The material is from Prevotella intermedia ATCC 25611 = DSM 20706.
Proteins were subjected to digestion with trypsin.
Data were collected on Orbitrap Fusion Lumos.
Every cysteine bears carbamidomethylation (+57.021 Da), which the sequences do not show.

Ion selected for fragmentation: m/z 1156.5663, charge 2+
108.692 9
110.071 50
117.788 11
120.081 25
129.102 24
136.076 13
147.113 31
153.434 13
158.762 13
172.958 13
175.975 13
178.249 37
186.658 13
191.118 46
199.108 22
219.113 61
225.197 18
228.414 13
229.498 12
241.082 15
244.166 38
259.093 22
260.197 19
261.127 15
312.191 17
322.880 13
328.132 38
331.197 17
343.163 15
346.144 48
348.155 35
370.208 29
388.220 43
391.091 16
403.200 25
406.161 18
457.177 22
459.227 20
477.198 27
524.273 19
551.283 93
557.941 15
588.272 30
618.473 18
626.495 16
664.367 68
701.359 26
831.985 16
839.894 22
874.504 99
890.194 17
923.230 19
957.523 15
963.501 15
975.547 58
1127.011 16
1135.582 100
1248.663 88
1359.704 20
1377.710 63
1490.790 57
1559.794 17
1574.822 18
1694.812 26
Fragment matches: y1 +K (147.113), y2 +P (244.166), y3 +S (331.197), y4 +G (388.220), y5 +Y (551.283), y6 +I (664.367), y8 +PI (874.504), y9 +T (975.547), y10 +C (1135.582), y11 +L (1248.663), y12 +E (1377.710), y13 +L (1490.790), b2 +AF (219.113), b3 +E (348.155), b4 +E (477.198), y1-H2O (129.102), y4-H2O (370.208), y12-H2O (1359.704), a2 (191.118), PT internal (199.108), EE-H2O internal (241.082), EE internal (259.093), M[Oxidation]L internal (261.127), TPI internal (312.191), PTM[Oxidation]-H2O internal (328.132), PTM[Oxidation] internal (346.144), FEE internal (406.161), PTM[Oxidation]L internal (459.227), PTM[Oxidation]LE internal (588.272), PTM[Oxidation]LEL internal (701.359), immonium F (120.081), immonium Y (136.076)
Top hit: AFEEPTM[Oxidation]LELCTPIIYGSPK
Confidence: 0.99
Modified residues: oxidation on M7; Calculated mass: 2311.1116 Da; Bonds covered: 15 of 19; Precursor neutral mass: 2311.118 Da